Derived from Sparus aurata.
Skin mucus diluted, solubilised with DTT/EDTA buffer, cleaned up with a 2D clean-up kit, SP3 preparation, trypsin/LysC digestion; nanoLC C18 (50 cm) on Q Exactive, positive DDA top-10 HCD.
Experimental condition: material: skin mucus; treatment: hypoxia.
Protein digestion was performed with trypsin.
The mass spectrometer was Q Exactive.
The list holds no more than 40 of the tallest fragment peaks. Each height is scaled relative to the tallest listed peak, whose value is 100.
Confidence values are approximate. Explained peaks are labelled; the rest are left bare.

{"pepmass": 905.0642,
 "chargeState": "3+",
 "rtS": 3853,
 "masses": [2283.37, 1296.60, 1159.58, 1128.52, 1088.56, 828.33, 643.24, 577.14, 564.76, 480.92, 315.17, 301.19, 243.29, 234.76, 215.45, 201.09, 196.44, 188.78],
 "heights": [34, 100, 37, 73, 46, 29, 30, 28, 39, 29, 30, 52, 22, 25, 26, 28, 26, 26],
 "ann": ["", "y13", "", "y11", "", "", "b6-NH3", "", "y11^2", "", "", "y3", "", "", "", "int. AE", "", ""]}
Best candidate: QAAEEMEVEAEEAPAPENGAEETPGK [0.60]; else none of these [0.40]